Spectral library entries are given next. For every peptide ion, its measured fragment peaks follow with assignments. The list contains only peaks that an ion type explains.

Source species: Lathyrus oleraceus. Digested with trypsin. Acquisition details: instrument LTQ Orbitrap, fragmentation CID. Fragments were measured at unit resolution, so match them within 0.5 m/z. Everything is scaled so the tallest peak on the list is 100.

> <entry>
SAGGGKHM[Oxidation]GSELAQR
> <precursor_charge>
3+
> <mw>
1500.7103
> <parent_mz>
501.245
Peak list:
159.05 [2] "b2"
374.20 [6] "y3"
375.37 [2] "y3 M+1"
448.69 [36] "y13+++"
472.32 [18] "y14+++"
487.36 [6] "y4"
577.31 [6] "b7-H2O"
599.35 [2] "y5-NH3"
615.36 [2] "y11++"
616.22 [6] "y5"
617.39 [2] "y5 M+1"
643.81 [4] "y12++"
672.55 [100] "y13++"
760.33 [5] "y7"
$$$$
Posterior probability: 0.99